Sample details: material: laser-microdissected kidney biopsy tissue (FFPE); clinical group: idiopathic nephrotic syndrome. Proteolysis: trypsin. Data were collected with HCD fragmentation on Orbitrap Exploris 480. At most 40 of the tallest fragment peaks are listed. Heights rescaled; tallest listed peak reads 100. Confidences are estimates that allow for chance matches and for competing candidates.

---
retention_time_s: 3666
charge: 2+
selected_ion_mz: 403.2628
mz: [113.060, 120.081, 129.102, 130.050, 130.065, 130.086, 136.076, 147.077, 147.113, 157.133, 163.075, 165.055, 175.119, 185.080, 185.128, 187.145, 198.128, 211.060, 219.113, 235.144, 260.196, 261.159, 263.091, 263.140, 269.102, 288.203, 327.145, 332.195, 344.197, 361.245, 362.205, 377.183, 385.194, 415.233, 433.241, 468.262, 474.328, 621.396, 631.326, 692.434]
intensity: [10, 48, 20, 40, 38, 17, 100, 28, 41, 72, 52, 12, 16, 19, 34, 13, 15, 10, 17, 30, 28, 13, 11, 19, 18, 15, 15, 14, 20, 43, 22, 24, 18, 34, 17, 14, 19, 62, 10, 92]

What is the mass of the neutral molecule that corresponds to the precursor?
The expression (m/z − 1.00728) × 2 evaluates to 804.511 Da.

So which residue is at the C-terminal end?
Lysine, K.

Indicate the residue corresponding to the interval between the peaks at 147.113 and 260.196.
That is a gap of 113.083, so it matches leucine or isoleucine (L/I) (residue mass 113.084).

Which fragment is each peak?
120.081 immonium F; 129.102 y1-H2O+; 130.086 y1-NH3+; 147.113 y1+; 157.133 a2+; 185.128 b2+; 219.113 internal AF; 260.196 y2+; 261.159 internal FL; 332.195 b3+; 344.197 internal FLT-H2O; 361.245 y3+; 362.205 internal FLT; 433.241 internal AFLT; 474.328 y4+; 621.396 y5+; 692.434 y6+

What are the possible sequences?
IAFLTIK, probability 0.99

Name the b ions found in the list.
b2 and b3.

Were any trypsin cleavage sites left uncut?
The peptide contains none.

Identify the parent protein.
Lysosomal protective protein (CTSA, P10619), residues 447 to 453.

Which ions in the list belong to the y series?
y1, y2, y3, y4, y5 and y6.